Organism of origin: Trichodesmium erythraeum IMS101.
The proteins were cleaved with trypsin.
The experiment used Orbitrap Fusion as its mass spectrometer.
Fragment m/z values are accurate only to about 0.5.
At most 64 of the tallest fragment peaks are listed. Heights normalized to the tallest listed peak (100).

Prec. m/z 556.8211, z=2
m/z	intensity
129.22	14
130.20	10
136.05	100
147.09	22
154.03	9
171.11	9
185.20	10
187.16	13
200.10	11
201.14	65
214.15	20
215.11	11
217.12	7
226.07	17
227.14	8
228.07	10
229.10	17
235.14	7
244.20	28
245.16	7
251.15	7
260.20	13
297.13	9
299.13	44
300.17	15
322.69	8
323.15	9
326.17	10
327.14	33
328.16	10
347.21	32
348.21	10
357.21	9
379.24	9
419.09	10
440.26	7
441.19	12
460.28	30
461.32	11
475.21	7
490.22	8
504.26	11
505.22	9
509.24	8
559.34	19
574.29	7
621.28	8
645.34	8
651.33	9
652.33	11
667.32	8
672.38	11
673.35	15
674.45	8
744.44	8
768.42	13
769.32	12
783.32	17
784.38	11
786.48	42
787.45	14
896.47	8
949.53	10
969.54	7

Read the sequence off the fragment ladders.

With a charge of 2+, the precursor at m/z 556.8211 amounts to 1111.628 Da as a neutral molecule.

y series from the C-terminal end, starting value H2O + H+ (19.018):
y1 147.09: +128.07 = K/Q
y2 260.20: +113.11 = L/I
y3 347.21: +87.01 = S
y4 460.28: +113.07 = L/I
y5 559.34: +99.06 = V
y6 672.38: +113.04 = L/I
y7 786.48: +114.10 = N
y8 949.53: +163.05 = Y
MH+ exceeds the last y ion by 163.10, corresponding to Y

The b ions, taken from the N-terminus, build up from a proton (1.007):
b2 327.14: +326.13 = perhaps Y + Y
b3 441.19: +114.05 = N

It matches YYNLVISLK, which is 1111.628 Da by calculation. The mass differences alone cannot distinguish L from I or K from Q.

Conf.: 99%
Peak assignments:
y1: 147.09
y2: 260.20
a2: 299.13
b2: 327.14
y3: 347.21
b3: 441.19
y4: 460.28
y4 13C: 461.32
y8++: 475.21
y5: 559.34
y6: 672.38
y7: 786.48
y7 13C: 787.45
y8: 949.53